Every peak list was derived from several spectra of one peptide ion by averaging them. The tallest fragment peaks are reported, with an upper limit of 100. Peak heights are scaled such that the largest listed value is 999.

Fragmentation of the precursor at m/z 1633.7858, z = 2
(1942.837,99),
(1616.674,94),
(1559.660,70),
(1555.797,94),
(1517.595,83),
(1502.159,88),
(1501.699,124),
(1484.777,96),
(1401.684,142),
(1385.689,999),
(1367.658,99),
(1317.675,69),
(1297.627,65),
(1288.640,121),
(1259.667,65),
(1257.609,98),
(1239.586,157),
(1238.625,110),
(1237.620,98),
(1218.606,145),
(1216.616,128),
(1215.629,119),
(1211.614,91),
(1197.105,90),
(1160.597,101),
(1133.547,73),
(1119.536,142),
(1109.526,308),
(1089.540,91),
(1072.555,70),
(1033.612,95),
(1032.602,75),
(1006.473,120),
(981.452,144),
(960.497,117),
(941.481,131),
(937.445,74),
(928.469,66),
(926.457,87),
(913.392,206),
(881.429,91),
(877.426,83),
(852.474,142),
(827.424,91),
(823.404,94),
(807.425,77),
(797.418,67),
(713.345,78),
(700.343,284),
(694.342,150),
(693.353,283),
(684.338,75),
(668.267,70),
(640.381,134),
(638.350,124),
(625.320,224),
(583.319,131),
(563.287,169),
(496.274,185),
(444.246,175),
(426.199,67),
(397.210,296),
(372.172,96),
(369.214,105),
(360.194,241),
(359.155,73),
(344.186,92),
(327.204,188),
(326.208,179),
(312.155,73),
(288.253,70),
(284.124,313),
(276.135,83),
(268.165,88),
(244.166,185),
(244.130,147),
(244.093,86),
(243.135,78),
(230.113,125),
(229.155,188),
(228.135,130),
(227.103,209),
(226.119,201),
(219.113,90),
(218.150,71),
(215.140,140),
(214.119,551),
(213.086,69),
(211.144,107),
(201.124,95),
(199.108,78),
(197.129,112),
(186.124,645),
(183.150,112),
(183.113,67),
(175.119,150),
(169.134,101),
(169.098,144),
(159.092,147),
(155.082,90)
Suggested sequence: NVIC(cam)DIDGVLM(ox)HDNVAVPGAAEFLHGIMDK [0.90]
Modifications: carbamidomethylation on C4 and oxidation on M11
Formula: C141H224N38O45S3
Explained intensity: 30%
Bond coverage: 9 of 29
Protein's organism: Escherichia coli
Peak annotations: 1385.69 y13 | 186.12 a2 | 214.12 b2 | 700.34 y6 | 360.19 internal-VLM(ox) | 226.12 internal-PGA | 327.20 b3 | 563.29 y5 | 244.13 y2-H2O | 981.45 b18-NH3++ | 1288.64 y12 | 960.50 y8 | 1555.80 y15 | 1089.54 y9 | 268.17 internal-AVP | 426.20 internal-PGAAE

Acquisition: Species sampled: Escherichia coli. Peptide fragmentation: HCD.